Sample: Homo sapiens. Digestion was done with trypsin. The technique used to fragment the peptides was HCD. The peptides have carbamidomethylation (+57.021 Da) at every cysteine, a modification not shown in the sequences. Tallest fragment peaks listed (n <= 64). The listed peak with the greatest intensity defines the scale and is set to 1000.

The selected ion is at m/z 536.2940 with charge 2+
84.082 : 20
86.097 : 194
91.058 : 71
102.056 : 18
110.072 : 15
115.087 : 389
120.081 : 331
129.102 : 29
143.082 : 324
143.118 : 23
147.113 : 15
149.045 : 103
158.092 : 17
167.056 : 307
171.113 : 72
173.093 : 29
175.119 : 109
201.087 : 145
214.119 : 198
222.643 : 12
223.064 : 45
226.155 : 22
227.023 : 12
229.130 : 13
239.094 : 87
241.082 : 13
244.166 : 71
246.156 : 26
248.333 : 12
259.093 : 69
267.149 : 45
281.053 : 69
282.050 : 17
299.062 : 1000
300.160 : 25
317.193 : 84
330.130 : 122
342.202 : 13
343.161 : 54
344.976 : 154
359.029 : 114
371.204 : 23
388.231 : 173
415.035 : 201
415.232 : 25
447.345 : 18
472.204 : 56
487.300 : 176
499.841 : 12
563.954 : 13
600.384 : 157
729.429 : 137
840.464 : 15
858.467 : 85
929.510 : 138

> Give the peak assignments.
* 175.119 = y1
* 246.156 = y2
* 317.193 = y3
* 388.231 = y4
* 487.300 = y5
* 600.384 = y6
* 729.429 = y7
* 858.467 = y8
* 929.510 = y9
* 143.082 = b1
* 214.119 = b2
* 343.161 = b3
* 472.204 = b4
* 158.092 = y1-NH3
* 229.130 = y2-NH3
* 371.204 = y4-NH3
* 840.464 = y8-H2O
* 115.087 = a1
* 143.118 = int VA-CO
* 171.113 = int VA
* 173.093 = int AE-CO
* 201.087 = int AE
* 241.082 = int EE-H2O
* 259.093 = int EE
* 330.130 = int AEE
* 342.202 = int ELV
* 86.097 = Imm-L/I
* 102.056 = Imm-E

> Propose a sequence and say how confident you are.
(+43.01)-VAEELVAAAR (0.99)

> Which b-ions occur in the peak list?
b1, b2, b3 and b4.